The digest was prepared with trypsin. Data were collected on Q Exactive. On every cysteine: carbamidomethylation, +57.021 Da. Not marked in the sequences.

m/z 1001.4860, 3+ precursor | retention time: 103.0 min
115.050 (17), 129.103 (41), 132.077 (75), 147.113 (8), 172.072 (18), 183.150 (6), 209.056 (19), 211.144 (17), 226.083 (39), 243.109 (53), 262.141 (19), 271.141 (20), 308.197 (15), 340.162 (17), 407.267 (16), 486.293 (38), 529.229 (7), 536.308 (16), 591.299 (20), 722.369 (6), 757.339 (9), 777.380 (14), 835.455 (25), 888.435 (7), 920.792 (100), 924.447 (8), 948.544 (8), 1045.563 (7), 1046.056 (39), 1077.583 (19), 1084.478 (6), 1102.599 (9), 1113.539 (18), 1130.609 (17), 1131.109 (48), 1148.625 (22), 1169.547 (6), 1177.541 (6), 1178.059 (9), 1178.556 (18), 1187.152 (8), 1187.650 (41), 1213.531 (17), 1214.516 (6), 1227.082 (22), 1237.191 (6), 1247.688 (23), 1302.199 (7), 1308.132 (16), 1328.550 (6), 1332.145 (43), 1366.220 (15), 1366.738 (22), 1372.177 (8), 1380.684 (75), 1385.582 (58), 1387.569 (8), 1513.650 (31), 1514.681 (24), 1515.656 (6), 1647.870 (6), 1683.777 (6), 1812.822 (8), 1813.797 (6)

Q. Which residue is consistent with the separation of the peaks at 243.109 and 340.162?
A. gap=97.053; residue=proline (P); residue mass=97.053

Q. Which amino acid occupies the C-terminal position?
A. That is lysine (K).

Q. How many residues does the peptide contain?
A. It has 26 residues.

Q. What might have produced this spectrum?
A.
1) NQPPIVEGELLEAVKGDECFWSLEDK, secure

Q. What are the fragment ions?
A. 920.792 -> y24+++; 1380.684 -> y24++; 1385.582 -> y11; 243.109 -> b2; 1332.145 -> y23++; 129.103 -> y1-H2O; 226.083 -> b2-NH3; 1513.650 -> y12; 1227.082 -> y21++; 591.299 -> y5; 262.141 -> y2; 1113.539 -> b20++; 340.162 -> b3; 1213.531 -> y9; 407.267 -> int. PPIV; 536.308 -> int. PPIVE; 308.197 -> int. PPI; 777.380 -> y6; 757.339 -> y12++; 1812.822 -> y15; 924.447 -> y7; 147.113 -> y1; 1372.177 -> y24-NH3++; 888.435 -> y23+++; 1177.541 -> y20++; 1328.550 -> y10; 1683.777 -> y14; 1084.478 -> y8